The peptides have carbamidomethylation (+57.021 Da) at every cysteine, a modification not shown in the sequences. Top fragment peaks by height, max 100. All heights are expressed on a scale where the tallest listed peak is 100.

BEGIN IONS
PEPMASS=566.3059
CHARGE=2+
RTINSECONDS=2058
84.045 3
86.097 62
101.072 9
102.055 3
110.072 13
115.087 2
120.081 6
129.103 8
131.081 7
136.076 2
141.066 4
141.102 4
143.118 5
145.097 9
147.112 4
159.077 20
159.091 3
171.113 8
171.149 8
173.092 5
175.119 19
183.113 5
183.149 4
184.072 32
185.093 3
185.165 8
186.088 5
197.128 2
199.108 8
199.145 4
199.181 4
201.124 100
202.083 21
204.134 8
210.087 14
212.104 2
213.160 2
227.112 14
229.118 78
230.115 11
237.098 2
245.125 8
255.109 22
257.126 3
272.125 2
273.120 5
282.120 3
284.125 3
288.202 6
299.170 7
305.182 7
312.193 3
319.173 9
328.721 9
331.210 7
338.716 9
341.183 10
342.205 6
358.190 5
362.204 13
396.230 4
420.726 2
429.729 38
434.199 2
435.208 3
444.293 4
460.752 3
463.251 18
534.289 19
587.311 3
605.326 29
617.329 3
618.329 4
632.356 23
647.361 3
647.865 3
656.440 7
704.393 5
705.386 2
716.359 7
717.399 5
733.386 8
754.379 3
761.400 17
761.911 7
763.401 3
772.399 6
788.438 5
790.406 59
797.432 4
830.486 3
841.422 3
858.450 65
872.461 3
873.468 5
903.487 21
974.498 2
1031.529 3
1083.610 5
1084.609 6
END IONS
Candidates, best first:
1. DLLGQAATGTGK	firm
Modified residues: none | Chemical formula: C47H82N14O18 | Calculated mass: 1130.5932 Da | Explained intensity: 52% | Cleavages seen: 10 of 11 | Protein's organism: Frankia alni | Observed mass: 1130.597 Da
Identified fragments: 147.112 y1 | 204.134 y2 | 305.182 y3 | 362.204 y4 | 463.251 y5 | 534.289 y6 | 605.326 y7 | 733.386 y8 | 790.406 y9 | 903.487 y10 | 229.118 b2 | 342.205 b3 | 129.103 y1-H2O | 587.311 y7-H2O | 716.359 y8-NH3 | 358.190 y8-H2O++ | 772.399 y9-H2O | 201.124 a2 | 131.081 int TG-CO | 141.066 int TG-H2O | 143.118 int LG-CO | 145.097 int AT-CO | 159.077 int TG | 171.113 int LG | 173.092 int AT | 186.088 int GQ | 212.104 int ATG-H2O | 230.115 int ATG | 257.126 int GQA | 299.170 int LGQ | 84.045 Imm-Q-NH3 | 86.097 Imm-L/I | 101.072 Imm-Q
Probable second peptide in the scan: GGSAPEGMLGVR [z=2] - 175.119 y1 | 202.083 b3 | 273.120 b4 | 331.210 y3 | 444.293 y4 | 632.356 y6 | 761.400 y7 | 858.450 y8

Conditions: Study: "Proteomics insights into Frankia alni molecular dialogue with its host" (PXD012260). Species: Frankia alni ACN14a. Proteins briefly run into SDS-PAGE, excised as a single band, trypsin-digested; peptides analysed by nanoLC-MS/MS on a Q Exactive HF. enzyme=trypsin.